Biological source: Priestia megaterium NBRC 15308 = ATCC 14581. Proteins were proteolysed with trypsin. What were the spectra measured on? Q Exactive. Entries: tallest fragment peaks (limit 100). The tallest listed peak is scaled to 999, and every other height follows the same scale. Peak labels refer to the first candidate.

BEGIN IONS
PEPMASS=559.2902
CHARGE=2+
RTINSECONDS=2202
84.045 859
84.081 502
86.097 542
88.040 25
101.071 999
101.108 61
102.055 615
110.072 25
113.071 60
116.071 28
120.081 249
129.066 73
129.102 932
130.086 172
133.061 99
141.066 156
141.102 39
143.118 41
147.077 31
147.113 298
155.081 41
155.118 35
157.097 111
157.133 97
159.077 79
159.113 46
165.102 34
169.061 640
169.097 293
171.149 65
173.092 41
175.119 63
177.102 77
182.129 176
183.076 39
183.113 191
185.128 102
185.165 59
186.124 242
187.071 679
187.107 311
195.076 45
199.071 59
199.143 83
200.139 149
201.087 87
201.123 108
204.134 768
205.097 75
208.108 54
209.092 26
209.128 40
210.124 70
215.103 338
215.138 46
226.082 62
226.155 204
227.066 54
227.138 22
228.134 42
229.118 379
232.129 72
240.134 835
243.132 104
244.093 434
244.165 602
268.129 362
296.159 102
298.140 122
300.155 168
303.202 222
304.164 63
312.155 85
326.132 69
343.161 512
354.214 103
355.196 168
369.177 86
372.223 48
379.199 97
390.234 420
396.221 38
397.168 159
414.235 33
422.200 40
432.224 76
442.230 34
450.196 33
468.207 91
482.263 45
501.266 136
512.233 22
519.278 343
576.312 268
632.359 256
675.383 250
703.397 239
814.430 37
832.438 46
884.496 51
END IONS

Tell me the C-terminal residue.
It is lysine (K).

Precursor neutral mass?
Evaluating 2 × (m/z − 1.00728) gives 1116.566 Da.

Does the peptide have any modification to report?
None.

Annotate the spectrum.
147.113 is y1 +K | 204.134 is y2 +G | 303.202 is y3 +V | 390.234 is y4 +S | 519.278 is y5 +E | 632.359 is y6 +I | 703.397 is y7 +A | 832.438 is y8 +E | 187.071 is b2 +EG | 129.102 is y1-H2O | 130.086 is y1-NH3 | 186.124 is y2-H2O | 187.107 is y2-NH3 | 372.223 is y4-H2O | 501.266 is y5-H2O | 814.430 is y8-H2O | 169.061 is b2-H2O | 268.129 is b3-H2O | 397.168 is b4-H2O | 468.207 is b5-H2O | 102.055 is a1 | 159.077 is a2 | 300.155 is int VEA | 84.045 is imm. E-H2O | 84.081 is imm. K-NH3 | 86.097 is imm. L/I | 101.108 is imm. K

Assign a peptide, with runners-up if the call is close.
EGVEAIESVGK (prob. 0.99)
Likely also present: VDQVVGFQPK/2 at m/z 558.81, with 215.103 is b2 | 244.165 is y2 | 343.161 is b3 | 442.230 is b4 | 576.312 is y5 | 675.383 is y6